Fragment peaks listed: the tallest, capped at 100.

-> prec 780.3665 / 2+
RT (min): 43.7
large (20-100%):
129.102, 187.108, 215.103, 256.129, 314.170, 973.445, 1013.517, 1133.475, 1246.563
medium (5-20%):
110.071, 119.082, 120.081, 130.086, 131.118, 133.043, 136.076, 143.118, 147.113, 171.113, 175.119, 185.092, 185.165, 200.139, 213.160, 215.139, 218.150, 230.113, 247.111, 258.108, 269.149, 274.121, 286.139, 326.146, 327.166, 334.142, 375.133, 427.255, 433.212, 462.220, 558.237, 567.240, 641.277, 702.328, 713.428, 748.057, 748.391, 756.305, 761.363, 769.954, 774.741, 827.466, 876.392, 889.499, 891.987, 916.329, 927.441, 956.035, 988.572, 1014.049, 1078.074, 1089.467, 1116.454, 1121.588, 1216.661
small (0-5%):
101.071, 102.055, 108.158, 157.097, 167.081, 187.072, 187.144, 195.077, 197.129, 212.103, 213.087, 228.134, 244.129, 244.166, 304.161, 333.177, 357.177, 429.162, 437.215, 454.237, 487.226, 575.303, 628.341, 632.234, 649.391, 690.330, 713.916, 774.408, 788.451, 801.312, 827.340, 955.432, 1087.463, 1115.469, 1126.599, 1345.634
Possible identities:
* DVVIC[+57.0215]PDAS[+27.9949]LEDAK, probability 90%
Modified residues: carbamidomethylation on C5 and formylation on S9 | Molecular formula: C65H106N16O26S | Theoretical neutral mass: 1558.7185 Da | Precursor mass error: -0.0 ppm | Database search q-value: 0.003 | Source protein: Parkinson disease protein 7 (PARK7, Q99497) | Position in protein: 49-62 | Protein's organism: Homo sapiens | Order taken from the database: D1-V2
Assignments:
- 973.445: y9
- 215.103: b2
- 314.170: b3
- 1133.475: y10
- 187.108: a2
- 129.102: y1-H2O
- 1246.563: y11
- 761.363: y7
- 567.240: y10 2+
- 133.043: Imm-C(cam)
- 427.255: b4
- 876.392: y8
- 147.113: y1
- 185.165: internal VI-CO
- 218.150: y2
- 274.121: internal IC[+57.0215]
- 185.092: internal PD-CO
- 200.139: y2-H2O
- 213.160: internal VI
- 641.277: internal PDAS[+27.9949]LE
- 130.086: y1-NH3
- 1116.454: y10-NH3
- 462.220: y4
- 558.237: y10-H2O 2+
- 213.087: internal PD
- 690.330: y6
- 1115.469: y10-H2O
- 487.226: y9 2+
- 102.055: Imm-E
- 333.177: y3
- 187.072: internal DA
- 575.303: y5
- 1345.634: y12
- 955.432: y9-H2O

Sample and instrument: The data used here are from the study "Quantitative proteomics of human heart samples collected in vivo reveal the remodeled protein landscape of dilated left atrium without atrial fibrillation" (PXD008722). The material is from Homo sapiens. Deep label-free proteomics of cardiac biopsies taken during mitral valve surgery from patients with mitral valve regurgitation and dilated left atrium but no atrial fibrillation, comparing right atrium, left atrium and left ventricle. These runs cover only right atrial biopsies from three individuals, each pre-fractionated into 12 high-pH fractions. The sample: material: right atrium biopsy; clinical group: mitral valve regurgitation; fraction: 1. The proteins were cleaved with trypsin. The spectra come from Q Exactive, and fragmentation was by HCD.